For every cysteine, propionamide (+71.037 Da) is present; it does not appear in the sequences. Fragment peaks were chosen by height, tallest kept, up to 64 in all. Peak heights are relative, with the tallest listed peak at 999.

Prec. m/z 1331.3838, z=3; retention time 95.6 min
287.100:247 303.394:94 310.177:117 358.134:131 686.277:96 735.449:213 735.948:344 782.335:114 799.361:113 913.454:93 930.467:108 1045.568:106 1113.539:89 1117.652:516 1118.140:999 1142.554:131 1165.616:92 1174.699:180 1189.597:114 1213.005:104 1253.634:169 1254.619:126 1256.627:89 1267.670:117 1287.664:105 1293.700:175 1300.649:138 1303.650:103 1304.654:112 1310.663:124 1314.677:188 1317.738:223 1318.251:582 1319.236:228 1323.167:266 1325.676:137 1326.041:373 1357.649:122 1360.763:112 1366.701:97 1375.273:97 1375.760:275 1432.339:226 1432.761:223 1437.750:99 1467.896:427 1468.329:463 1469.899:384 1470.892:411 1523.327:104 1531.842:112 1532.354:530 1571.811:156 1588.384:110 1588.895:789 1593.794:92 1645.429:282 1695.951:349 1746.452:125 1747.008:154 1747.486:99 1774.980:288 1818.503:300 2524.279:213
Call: DGNASGTTLLEALDCILPPTRPTDKPLRLPLQDVYK - 90%
PTMs: only the fixed ones; Monoisotopic mass: 3991.1089 Da; Precursor error: +5.2 ppm; Bonds covered: 9 of 35; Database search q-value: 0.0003; Observed mass: 3991.130 Da
Fragment matches:
* 310.177 = y_2
* 1469.899 = y_12
* 735.449 = y_12(2+)
* 1117.652 = y_19(2+)
* 1317.738 = y_22(2+)
* 1375.273 = y_23(2+)
* 1531.842 = y_26(2+)
* 1588.384 = y_27(2+)
* 287.100 = b_3
* 358.134 = b_4
* 930.467 = b_10
* 1523.327 = y_26-NH3(2+)
* 686.277 = b_8-H2O
* 799.361 = b_9-H2O
* 1253.634 = b_24-NH3(2+)
* 1325.676 = parent-NH3(3+)
* 735.948 = y_12(2+)+i
* 1318.251 = y_22(2+)+i
* 1470.892 = y_12+i

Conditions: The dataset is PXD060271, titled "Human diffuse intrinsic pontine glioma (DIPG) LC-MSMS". Origin (species): Homo sapiens. The proteins were cleaved with trypsin. MS/MS on Q Exactive HF, fragmentation by HCD.